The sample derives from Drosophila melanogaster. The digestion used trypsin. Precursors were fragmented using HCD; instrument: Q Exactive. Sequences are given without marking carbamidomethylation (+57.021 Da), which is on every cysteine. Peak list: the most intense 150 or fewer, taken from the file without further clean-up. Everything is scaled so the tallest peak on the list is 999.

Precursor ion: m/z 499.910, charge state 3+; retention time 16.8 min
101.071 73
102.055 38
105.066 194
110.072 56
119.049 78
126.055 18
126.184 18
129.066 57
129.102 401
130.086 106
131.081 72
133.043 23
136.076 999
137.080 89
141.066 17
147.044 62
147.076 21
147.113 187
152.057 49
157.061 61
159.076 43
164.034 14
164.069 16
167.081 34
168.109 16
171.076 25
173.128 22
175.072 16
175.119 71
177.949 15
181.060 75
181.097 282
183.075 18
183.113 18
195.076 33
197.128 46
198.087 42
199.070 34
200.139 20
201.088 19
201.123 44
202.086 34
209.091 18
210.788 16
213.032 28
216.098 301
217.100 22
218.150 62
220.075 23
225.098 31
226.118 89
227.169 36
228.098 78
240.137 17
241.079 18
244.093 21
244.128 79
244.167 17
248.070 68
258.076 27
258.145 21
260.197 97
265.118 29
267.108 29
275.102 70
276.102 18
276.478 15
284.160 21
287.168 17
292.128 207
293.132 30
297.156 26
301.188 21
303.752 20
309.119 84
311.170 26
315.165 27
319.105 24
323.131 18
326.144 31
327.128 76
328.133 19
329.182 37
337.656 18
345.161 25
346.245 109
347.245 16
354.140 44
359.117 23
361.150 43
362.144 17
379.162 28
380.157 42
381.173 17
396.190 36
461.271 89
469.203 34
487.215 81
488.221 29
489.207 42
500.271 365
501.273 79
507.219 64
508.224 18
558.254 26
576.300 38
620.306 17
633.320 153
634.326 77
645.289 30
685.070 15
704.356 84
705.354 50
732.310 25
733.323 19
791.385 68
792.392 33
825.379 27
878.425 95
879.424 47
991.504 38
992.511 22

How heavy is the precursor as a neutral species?
1496.708 Da. Working: subtract the proton mass 1.00728 from the m/z, then multiply by 3.

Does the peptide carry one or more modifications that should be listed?
The answer is no.

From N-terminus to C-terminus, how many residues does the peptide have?
Length: 14 residues.

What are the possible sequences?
{"YQSQLSSAGDDKAK": "99%"}

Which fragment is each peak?
101.071: imm(Q), 129.102: y1-H2O, 130.086: y1-NH3, 136.076: imm(Y), 137.080: imm(Y) isotope, 147.113: y1, 198.087: internal-SAG-H2O, 200.139: y2-H2O, 201.123: y2-NH3, 216.098: internal-SAG, 217.100: internal-SAG isotope, 218.150: y2, 244.093: internal-AGD, 275.102: b2-NH3, 292.128: b2, 293.132: b2 isotope, 311.170: internal-SQL-H2O, 315.165: internal-DKA, 329.182: internal-SQL, 346.245: y3, 359.117: internal-AGDD, 361.150: b3-H2O, 379.162: b3, 461.271: y4, 489.207: b4-H2O, 507.219: b4, 508.224: b4 isotope, 576.300: y5, 620.306: b5, 633.320: y6, 634.326: y6 isotope, 704.356: y7, 705.354: y7 isotope, 791.385: y8, 792.392: y8 isotope, 878.425: y9, 879.424: y9 isotope, 991.504: y10, 992.511: y10 isotope